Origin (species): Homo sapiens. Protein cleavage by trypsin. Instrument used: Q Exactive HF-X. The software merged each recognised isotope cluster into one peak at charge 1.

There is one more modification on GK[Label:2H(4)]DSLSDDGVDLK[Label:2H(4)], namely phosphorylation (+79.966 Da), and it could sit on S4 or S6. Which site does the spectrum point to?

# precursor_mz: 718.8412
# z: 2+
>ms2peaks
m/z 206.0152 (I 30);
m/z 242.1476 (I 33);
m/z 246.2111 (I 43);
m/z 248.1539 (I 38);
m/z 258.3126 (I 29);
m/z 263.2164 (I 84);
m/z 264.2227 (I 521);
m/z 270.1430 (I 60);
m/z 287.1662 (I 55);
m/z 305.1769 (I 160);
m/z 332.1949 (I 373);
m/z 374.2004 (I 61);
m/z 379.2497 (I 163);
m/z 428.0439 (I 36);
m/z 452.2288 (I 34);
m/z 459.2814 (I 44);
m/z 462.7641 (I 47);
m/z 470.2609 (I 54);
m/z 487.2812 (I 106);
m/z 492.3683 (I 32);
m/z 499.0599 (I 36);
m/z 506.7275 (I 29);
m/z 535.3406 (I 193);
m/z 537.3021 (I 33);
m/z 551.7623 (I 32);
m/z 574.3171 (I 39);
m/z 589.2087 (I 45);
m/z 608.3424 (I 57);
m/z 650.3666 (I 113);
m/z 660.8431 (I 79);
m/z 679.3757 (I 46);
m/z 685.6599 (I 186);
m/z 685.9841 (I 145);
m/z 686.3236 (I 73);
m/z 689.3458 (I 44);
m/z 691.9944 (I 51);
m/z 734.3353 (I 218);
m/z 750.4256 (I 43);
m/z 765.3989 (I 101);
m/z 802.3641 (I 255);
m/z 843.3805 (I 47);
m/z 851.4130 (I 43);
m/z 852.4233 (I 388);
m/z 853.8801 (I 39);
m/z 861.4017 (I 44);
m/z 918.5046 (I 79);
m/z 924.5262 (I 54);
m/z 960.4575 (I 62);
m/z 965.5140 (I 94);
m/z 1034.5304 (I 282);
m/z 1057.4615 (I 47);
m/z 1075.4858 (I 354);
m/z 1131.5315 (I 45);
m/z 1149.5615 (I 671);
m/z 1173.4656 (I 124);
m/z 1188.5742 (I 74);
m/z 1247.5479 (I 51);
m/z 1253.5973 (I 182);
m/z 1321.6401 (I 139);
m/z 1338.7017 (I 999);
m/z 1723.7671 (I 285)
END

It sits on S4: GK[Label:2H(4)]DS[Phospho]LSDDGVDLK[Label:2H(4)]. Judged by y8 at 852.4233 and y9 at 965.5140, the fit is to S4 and not to S6.

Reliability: 99%
Assigned peaks: y2 = 264.2227, y3 = 379.2497, y5 = 535.3406, y6 = 650.3666, y7 = 765.3989, y8 = 852.4233, y9 = 965.5140, y11 = 1247.5479, b3 = 305.1769, b11 = 1173.4656, y2-H2O = 246.2111, y10-H3PO4 = 1034.5304, y11-H3PO4 = 1149.5615, b3-H2O = 287.1662, b4-H3PO4 = 374.2004, b5-H3PO4 = 487.2812, b6-H3PO4 = 574.3171, b7-H3PO4 = 689.3458, b9-H3PO4 = 861.4017, b10-H3PO4 = 960.4575, b11-H3PO4 = 1075.4858, b12-H3PO4 = 1188.5742, internal K[Label:2H(4)]D = 248.1539